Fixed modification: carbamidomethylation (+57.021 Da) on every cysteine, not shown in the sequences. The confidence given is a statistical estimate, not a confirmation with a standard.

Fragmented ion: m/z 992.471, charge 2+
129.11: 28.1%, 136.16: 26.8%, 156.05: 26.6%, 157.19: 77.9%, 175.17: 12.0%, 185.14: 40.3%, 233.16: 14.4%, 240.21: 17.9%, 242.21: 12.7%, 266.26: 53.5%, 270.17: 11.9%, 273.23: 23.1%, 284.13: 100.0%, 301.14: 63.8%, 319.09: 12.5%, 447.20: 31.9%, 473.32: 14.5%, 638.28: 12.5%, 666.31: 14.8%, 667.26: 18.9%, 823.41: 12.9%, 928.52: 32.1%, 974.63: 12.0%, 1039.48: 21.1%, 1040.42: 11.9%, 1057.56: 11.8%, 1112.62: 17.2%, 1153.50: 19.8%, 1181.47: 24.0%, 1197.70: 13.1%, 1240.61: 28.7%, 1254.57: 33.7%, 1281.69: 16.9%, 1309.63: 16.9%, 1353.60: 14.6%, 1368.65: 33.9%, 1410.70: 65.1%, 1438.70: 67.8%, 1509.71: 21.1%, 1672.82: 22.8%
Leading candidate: none found
Observed mass: 1982.927 Da

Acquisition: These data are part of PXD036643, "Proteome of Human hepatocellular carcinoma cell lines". The sample comes from Homo sapiens. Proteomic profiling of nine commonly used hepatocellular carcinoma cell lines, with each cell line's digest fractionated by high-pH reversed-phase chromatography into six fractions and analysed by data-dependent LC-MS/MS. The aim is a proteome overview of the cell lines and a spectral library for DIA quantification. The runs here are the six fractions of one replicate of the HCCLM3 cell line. Experimental condition: run type: fraction series; strain: HCCLM3; material: cultured cells; health: hepatocellular carcinoma; medium: DMEM with 10% fetal bovine serum; extract: whole-cell lysate tryptic peptides, high-pH reversed-phase fractionated; fraction: 3. The enzyme used for digestion was trypsin. Tandem mass spectra were obtained on Q Exactive HF by means of HCD fragmentation. Expect fragment mass errors of up to 0.5 m/z.